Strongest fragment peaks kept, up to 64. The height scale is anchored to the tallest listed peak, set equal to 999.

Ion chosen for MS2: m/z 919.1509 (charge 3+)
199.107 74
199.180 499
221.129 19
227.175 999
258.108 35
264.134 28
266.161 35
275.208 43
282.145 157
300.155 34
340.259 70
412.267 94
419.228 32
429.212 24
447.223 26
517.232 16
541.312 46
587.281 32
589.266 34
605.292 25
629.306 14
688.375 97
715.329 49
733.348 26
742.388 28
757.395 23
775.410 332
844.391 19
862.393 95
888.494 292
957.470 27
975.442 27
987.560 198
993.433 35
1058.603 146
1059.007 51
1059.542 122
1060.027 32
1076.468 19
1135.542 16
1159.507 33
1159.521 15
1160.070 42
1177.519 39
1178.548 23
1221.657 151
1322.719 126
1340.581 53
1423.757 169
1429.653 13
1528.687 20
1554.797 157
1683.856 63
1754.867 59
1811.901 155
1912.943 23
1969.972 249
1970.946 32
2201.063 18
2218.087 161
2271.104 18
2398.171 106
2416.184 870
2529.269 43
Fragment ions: 275.208 is y2+, 412.267 is y3+, 541.312 is y4+, 688.375 is y5+, 775.410 is y6+, 888.494 is y7+, 987.560 is y8+, 1058.603 is y9+, 1221.657 is y10+, 1322.719 is y11+, 1423.757 is y12+, 1554.797 is y13+, 1754.867 is y15+, 1811.901 is y16+, 1912.943 is y17+, 1969.972 is y18+, 2218.087 is y20+, 1160.070 is y21++, 2416.184 is y22+, 2529.269 is y23+, 227.175 is b2+, 340.259 is b3+, 757.395 is y6-H2O+, 2201.063 is y20-NH3+, 2398.171 is y22-H2O+, 199.180 is a2+, 199.107 is internal PT, 258.108 is internal GAE, 266.161 is internal HK, 282.145 is internal PTT-H2O, 300.155 is internal PTT, 447.223 is internal PTTF, 605.292 is internal PTTFGT
Candidate: ILIPTTFGTGAEMTTYAVISFEHKK - 0.99
Modifications: none
Formula: C127H199N29O37S
Error: +0.2 ppm
Matched intensity: 84%
Taxon: Nitrososphaera viennensis
Precursor neutral mass: 2754.431 Da

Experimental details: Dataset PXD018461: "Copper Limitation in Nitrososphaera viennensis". In terms of species, the sample is from Nitrososphaera viennensis EN76. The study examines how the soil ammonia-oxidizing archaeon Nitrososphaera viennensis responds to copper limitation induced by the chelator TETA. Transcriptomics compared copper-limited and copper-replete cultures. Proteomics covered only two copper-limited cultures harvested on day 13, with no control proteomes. Experimental condition: strain: EN76; material: cells; treatment: copper limitation (TETA chelator); time: 13 days; extract: TRIzol protein extract. Protein cleavage by trypsin. MS used: Q Exactive Plus. Multiply charged fragments may be listed at their singly charged m/z, since the data were charge-deconvoluted.